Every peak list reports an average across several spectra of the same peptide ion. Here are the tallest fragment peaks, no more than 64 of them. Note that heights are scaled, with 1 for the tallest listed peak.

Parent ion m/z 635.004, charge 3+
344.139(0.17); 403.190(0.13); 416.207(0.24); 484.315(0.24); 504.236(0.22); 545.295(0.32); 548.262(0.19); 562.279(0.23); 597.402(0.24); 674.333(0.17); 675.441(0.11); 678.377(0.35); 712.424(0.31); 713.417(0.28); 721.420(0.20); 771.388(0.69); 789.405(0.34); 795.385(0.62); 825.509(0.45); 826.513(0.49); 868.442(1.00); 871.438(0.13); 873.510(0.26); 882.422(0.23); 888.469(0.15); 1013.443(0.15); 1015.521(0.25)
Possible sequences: {"VSVDFIQVFPPAVGAGGDK": "very likely, 90%"}
Mods: none
Molecular formula: C88H135N21O26
Theoretical neutral mass: 1901.9887 Da
Residues the ladder does not order: V1-F5, I6-Q7, A12-V13, G14-K19
Marked peaks: y_6 at 504.236; b_5 at 548.262; y_8 at 674.333; y_9 at 771.388; b_7 at 789.405; y_10 at 868.442; b_8-NH3 at 871.438; b_8 at 888.469; y_11 at 1015.521

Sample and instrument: The sample derives from Zea mays. Spectra were acquired by CID fragmentation.